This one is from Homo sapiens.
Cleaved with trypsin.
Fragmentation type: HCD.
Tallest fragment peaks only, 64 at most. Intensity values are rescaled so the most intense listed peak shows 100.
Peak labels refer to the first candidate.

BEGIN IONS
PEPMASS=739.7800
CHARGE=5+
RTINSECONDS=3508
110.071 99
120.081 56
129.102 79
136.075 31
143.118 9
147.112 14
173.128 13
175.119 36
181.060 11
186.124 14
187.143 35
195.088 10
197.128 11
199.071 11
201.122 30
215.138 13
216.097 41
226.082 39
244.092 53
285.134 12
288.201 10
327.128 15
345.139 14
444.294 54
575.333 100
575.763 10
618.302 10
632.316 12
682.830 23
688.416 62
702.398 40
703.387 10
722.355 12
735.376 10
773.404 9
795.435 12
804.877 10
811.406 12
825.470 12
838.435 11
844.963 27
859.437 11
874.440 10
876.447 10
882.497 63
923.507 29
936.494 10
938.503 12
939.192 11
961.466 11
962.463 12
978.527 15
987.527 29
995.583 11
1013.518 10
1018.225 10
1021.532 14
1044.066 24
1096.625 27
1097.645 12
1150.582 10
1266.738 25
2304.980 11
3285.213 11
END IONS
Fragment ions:
- 175.119: y1 +R
- 288.201: y2 +L
- 444.294: y4 +GV
- 575.333: y5 +M
- 688.416: y6 +L
- 825.470: y7 +H
- 882.497: y8 +G
- 995.583: y9 +L
- 1096.625: y10 +T
- 1266.738: y12 +GL
- 702.398: y13++ +H
- 795.435: y15++ +AD
- 844.963: y16++ +V
- 987.527: y19++ +EGV
- 1044.066: y20++ +I
- 244.092: b2 +NE
- 345.139: b3 +T
- 978.527: y19-H2O++
- 226.082: b2-H2O
- 327.128: b3-H2O
- 216.097: a2
- 187.143: internal-TL-CO
- 195.088: internal-HG
- 197.128: internal-TL-H2O
- 215.138: internal-TL
- 285.134: internal-FH
- 110.071: imm H
- 120.081: imm F
Likeliest peptide: NETLDATHLAEFHQIEGVVADHGLTLGHLMGVLR via the M+1 peak - 85%
Matched intensity: 64% | Cleavages seen: 17 of 33 | Protein match: Phenylalanine--tRNA ligase alpha subunit (FARSA, Q9Y285) | Protein's organism: Homo sapiens